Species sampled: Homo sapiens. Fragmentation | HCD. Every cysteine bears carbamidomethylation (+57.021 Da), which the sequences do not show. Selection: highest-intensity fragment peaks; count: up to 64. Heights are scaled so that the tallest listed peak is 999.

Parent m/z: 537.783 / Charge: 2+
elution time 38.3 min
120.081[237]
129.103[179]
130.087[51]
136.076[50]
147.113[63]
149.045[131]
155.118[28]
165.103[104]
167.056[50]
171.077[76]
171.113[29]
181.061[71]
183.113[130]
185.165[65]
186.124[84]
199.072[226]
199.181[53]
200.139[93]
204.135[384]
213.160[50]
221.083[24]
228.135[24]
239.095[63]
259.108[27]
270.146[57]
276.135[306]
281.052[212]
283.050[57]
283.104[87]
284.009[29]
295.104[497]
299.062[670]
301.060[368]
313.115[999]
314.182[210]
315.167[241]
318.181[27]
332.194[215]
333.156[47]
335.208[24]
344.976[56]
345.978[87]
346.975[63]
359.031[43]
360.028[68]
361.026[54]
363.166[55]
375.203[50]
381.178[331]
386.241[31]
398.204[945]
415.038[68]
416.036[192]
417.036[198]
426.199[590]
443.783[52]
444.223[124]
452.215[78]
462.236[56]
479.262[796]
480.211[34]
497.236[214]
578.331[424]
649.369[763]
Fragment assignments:
b3	313.115
a4	398.204
y4	479.262
y6	649.369
b4	426.199
b3-H2O	295.104
y5	578.331
y2	204.135
int FQ	276.135
y3-NH3	315.167
imm(F)	120.081
b2	199.072
y3	332.194
b5	497.236
y3-H2O	314.182
y1-H2O	129.103
int NI-CO	200.139
y2-H2O	186.124
a2	171.077
b2-H2O	181.061
y1	147.113
y4-NH3	462.236
y1-NH3	130.087
int VFQ	375.203
int FQG	333.156
b5-NH3	480.211
int AV	171.113
int AVF	318.181
int NI	228.135
Peptide matches:
* [Gln->pyro-Glu]-QSNIAVFQGK (very strong, 99%)
Intensity explained: 68%
Protein's organism: Homo sapiens
Precursor neutral mass: 1073.551 Da
Residues whose order the peaks leave open: Q1-S2